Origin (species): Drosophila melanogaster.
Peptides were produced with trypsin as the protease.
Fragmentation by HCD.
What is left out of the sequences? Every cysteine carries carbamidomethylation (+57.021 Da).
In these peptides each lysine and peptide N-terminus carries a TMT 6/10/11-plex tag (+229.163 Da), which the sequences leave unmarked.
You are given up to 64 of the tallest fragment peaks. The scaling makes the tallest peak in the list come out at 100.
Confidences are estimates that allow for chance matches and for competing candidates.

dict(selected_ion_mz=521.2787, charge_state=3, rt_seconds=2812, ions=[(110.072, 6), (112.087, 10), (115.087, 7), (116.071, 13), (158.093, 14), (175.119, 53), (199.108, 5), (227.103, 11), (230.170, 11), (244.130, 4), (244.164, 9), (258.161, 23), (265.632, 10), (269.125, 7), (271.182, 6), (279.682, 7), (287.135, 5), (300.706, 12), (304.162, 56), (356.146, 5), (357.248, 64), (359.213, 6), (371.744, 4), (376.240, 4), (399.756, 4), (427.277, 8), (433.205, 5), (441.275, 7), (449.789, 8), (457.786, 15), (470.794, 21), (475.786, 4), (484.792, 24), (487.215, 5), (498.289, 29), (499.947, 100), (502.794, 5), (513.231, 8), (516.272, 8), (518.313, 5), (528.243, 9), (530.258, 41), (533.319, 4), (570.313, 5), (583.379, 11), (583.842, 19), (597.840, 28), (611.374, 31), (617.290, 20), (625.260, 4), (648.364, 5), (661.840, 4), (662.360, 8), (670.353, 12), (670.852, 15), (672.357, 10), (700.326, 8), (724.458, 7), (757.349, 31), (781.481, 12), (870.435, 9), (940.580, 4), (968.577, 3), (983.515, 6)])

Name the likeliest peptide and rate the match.
ERLIGM(+15.99)SPEER
Match confidence: secure
Could also be: n/a

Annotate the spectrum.
Imm-R-NH3 at 112.087, y1-NH3 at 158.093, y1 at 175.119, tag ion at 230.170, b2^2+ at 258.161, y4^2+ at 265.632, y2-NH3 at 287.135, y2 at 304.162, PEE internal at 356.146, b1 at 359.213, b5^2+ at 399.756, y3 at 433.205, b2-NH3 at 498.289, precursor-CH4SO^3+ at 499.947, y4-NH3 at 513.231, y4 at 530.258, b3-NH3 at 611.374, y5 at 617.290, y6-CH4SO at 700.326, b4-NH3 at 724.458, y7-CH4SO at 757.349, b5-NH3 at 781.481, y8-CH4SO at 870.435, b7-CH4SO at 968.577, y9-CH4SO at 983.515

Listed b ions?
b1, b2 and b5.

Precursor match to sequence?
The m/z should be 521.2784 in theory, so the error is +0.6 ppm.

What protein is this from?
GM23292p (ND-B17, Q9V3W2), residues 26 to 36 (other genes whose proteins hold it: 1).

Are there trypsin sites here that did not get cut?
The number of missed sites is 1: after R2.